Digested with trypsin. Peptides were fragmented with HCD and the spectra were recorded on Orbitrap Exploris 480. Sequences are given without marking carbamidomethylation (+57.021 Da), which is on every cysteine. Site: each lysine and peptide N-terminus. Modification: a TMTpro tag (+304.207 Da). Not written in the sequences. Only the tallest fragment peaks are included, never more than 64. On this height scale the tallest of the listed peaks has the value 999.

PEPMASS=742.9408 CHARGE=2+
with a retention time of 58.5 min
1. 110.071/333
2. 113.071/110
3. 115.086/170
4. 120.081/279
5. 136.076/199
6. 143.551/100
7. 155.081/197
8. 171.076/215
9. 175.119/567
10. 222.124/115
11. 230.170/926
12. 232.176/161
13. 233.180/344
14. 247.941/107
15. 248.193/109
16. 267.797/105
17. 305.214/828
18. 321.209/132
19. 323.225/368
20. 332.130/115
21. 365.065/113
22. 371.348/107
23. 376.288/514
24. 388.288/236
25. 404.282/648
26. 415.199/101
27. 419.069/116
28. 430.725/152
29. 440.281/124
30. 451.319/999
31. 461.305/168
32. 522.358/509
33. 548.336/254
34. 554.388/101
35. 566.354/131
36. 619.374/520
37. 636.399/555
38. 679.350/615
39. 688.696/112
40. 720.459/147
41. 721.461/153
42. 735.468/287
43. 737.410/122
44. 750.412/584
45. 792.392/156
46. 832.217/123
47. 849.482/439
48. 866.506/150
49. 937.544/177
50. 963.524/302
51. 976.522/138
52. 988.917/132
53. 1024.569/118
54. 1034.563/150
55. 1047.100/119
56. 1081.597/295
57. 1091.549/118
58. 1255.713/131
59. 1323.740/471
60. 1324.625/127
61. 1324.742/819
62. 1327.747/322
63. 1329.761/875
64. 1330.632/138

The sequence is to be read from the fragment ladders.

The uncharged mass of the precursor at m/z 742.9408 (2+) is 1483.867 Da.

y ions: C-terminus first, starting mass water plus a proton (19.018):
y1 451.319: +432.301 = K(+304.21)
y2 522.358: +71.039 = A
y3 636.399: +114.041 = N
y4 735.468: +99.069 = V
y5 866.506: +131.038 = M
y6 937.544: +71.038 = A
y7 1024.569: +87.025 = S
y8 1081.597: +57.028 = G
Subtracting the last y ion from MH+: 403.28 = V with the terminal +304.21

Beginning at a proton (1.007), read the b ions from the N-terminus:
b1 404.282: +403.275 = V with the terminal +304.21
b2 461.305: +57.023 = G
b3 548.336: +87.031 = S
b4 619.374: +71.038 = A
b5 750.412: +131.038 = M
b6 849.482: +99.070 = V
b7 963.524: +114.042 = N
b8 1034.563: +71.039 = A
MH+ less water exceeds the last b ion by 432.30, corresponding to K(+304.21)

Peptide match VGSAMVNAK; calc. mass 1483.868 Da.

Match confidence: 99%
Assignments:
305.214 → tag ion
376.288 → a1
404.282 → b1
451.319 → y1
461.305 → b2
522.358 → y2
548.336 → b3
619.374 → b4
636.399 → y3
735.468 → y4
750.412 → b5
849.482 → b6
866.506 → y5
937.544 → y6
963.524 → b7
1024.569 → y7
1034.563 → b8
1081.597 → y8